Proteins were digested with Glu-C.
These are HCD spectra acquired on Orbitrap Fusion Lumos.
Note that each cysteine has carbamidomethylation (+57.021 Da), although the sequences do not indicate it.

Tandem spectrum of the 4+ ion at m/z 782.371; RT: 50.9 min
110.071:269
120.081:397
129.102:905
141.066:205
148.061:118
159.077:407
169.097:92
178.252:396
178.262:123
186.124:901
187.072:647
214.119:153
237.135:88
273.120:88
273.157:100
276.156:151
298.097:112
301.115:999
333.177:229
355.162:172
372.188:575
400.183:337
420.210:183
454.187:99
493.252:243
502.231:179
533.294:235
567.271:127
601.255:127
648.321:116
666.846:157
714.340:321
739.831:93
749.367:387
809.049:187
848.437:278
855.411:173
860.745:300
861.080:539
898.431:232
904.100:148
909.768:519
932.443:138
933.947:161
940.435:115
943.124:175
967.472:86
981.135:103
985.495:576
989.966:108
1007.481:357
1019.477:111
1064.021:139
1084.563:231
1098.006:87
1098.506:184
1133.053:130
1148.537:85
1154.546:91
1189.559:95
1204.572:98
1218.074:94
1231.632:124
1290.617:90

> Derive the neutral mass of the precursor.
First m/z − 1.00728, then × 4: 3125.455 Da.

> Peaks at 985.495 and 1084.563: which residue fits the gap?
Taking the difference yields 99.068, in agreement with valine (V), residue mass 99.068.

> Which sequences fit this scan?
GENVFGVCHIFASFNDTFVHVTDLSGKE
Confidence: 99%

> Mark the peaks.
110.071 is imm. H, 120.081 is imm. F, 148.061 is y1, 159.077 is a2, 186.124 is GK internal, 187.072 is b2, 214.119 is NV internal, 237.135 is VH internal, 273.120 is a3, 273.157 is SGK internal, 276.156 is y2, 298.097 is CH internal, 301.115 is b3, 333.177 is y3, 372.188 is a4, 400.183 is b4, 420.210 is y4, 454.187 is GVCH internal, 493.252 is y9(2+), 533.294 is y5, 648.321 is y6, 666.846 is y12(2+), 749.367 is y7, 848.437 is y8, 860.745 is y23(3+), 861.080 is y23(3+) 13C, 898.431 is y16(2+), 909.768 is y24(3+), 933.947 is y17(2+), 985.495 is y9, 1007.481 is y18(2+), 1064.021 is y19(2+), 1084.563 is y10, 1189.559 is b21(2+), 1231.632 is y11, 1290.617 is y23(2+)

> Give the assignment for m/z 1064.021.
The signal at m/z 1064.021 corresponds to y19(2+), namely the last 19 residues (IFASFNDTFVHVTDLSGKE), charge 2+.

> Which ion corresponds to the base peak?
m/z 301.115 is assigned as b3, that is, the first 3 residues (GEN), charge 1+.

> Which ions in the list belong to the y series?
y1, y2, y3, y4, y5, y6, y7, y8, y9, y10, y11, y12, y16, y17, y18, y19, y23 and y24.

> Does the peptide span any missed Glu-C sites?
Yes, 1; the enzyme did not cut after E2.